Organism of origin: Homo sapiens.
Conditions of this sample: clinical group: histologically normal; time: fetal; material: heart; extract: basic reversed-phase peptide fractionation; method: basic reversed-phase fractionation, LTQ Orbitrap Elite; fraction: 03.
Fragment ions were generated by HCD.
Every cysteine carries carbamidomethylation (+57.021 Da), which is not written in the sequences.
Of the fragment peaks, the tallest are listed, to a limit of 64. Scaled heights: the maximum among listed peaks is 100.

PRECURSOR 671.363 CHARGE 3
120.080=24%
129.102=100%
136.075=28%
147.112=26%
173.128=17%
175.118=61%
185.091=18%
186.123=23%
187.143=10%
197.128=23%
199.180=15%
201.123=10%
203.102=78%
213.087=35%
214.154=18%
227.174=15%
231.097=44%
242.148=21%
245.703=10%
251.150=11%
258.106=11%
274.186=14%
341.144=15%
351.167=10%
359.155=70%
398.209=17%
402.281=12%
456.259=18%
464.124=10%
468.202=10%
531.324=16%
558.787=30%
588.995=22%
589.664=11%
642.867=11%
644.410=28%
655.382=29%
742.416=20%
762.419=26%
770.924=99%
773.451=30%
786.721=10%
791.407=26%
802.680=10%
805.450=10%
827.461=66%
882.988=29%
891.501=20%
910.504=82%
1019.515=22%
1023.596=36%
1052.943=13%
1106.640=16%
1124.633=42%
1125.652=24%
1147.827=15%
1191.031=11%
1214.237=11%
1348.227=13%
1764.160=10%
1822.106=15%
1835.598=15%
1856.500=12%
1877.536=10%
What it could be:
* TEQLGSSGKTIHELEKVR: confident, 99%
Intensity explained: 59%; Backbone bonds with an ion: 14 of 17; Precursor neutral mass: 2011.067 Da
Ions assigned: 175.118 = y1 +R, 274.186 = y2 +V, 402.281 = y3 +K, 531.324 = y4 +E, 644.410 = y5 +L, 773.451 = y6 +E, 910.504 = y7 +H, 1023.596 = y8 +I, 1124.633 = y9 +T, 655.382 = y11++ +GK, 742.416 = y13++ +SS, 770.924 = y14++ +G, 827.461 = y15++ +L, 891.501 = y16++ +Q, 231.097 = b2 +TE, 359.155 = b3 +Q, 1106.640 = y9-H2O, 762.419 = y14-NH3++, 882.988 = y16-NH3++, 213.087 = b2-H2O, 341.144 = b3-H2O, 203.102 = a2, 186.123 = internal GK, 214.154 = internal QL-CO, 242.148 = internal QL, 251.150 = internal IH, 258.106 = internal EQ